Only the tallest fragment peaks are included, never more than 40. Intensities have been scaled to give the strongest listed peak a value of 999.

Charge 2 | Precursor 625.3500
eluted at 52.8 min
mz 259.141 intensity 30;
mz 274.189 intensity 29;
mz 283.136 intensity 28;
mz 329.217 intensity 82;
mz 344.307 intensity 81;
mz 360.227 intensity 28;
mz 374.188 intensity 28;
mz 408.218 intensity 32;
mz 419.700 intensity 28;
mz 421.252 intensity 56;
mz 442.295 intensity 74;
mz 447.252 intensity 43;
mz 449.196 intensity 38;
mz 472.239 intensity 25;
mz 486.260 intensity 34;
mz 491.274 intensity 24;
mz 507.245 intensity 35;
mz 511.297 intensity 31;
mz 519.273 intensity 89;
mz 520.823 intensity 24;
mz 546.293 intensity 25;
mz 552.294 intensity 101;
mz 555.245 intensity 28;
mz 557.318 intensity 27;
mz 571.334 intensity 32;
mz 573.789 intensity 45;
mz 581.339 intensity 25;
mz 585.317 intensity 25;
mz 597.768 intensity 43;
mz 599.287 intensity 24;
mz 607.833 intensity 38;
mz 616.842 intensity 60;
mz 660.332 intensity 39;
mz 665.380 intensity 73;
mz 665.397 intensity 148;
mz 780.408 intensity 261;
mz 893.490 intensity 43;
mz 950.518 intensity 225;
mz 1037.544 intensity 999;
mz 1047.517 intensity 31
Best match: LVSGLDIMFVR
Confidence: very strong
Elemental formula: C57H96N14O15S
Calculated monoisotopic mass: 1248.6900 Da
Error: -3.7 ppm
Protein: 3-isopropylmalate dehydrogenase (leuB, Q9ABN3)
Taxon: Caulobacter vibrioides
Observed mass: 1248.685 Da
Cleavage: one end was not made by the enzyme
Order taken from the database: L1-V2, V10-R11
Fragment annotation:
  1037.544 y9
  780.408 y6
  950.518 y8
  552.294 y4
  519.273 y9++
  665.380 y5
  616.842 precursor-NH3++
  421.252 y3
  447.252 y7++
  893.490 y7
  274.189 y2
  585.317 b6

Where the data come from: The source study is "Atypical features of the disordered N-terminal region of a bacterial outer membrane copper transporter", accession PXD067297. Organism of origin: Caulobacter vibrioides NA1000. Recorded for this sample: strain: NA1000; medium: PYE. The protease here was trypsin. The experiment used timsTOF Pro as its mass spectrometer.